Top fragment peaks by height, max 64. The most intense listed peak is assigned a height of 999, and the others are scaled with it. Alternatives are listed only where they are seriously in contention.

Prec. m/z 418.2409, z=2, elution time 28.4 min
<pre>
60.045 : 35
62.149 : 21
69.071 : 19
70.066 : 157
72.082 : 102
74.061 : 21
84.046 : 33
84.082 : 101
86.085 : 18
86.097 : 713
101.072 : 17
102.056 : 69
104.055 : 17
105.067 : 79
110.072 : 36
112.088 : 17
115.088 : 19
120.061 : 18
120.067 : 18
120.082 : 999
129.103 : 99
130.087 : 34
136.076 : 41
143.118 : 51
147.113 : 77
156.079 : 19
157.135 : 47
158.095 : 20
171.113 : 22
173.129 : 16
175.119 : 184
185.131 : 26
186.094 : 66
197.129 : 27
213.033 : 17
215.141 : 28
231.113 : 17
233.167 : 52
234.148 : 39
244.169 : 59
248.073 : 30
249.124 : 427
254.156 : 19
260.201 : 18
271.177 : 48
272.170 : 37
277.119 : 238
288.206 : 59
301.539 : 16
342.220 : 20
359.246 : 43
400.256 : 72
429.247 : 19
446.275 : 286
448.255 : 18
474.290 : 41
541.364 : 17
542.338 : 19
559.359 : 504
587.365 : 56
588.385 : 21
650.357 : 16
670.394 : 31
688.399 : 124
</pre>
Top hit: FEISAIR
Est. probability: 99%
Modified residues: none | Chemical formula: C38H62N10O11 | Share of listed intensity explained: 70% | Bonds covered: 6 of 6 | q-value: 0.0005 | Species: Homo sapiens
Matched peaks:
* 175.119 = y1
* 288.206 = y2
* 359.246 = y3
* 446.275 = y4
* 559.359 = y5
* 688.399 = y6
* 277.119 = b2
* 158.095 = y1-NH3
* 271.177 = y2-NH3
* 342.220 = y3-NH3
* 429.247 = y4-NH3
* 542.338 = y5-NH3
* 670.394 = y6-H2O
* 249.124 = a2
* 157.135 = int AI-CO
* 185.131 = int AI
* 60.045 = imm S
* 84.046 = imm E-H2O
* 86.097 = imm L/I
* 102.056 = imm E
* 112.088 = imm R-NH3
* 120.082 = imm F

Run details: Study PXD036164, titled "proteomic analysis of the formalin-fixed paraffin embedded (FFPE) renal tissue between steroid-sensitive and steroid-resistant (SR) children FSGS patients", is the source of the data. Sample: Homo sapiens. Recorded for this sample: material: kidney biopsy, formalin-fixed paraffin-embedded; clinical group: focal segmental glomerulosclerosis (children). The enzyme used for digestion was trypsin. These are HCD spectra acquired on Q Exactive HF.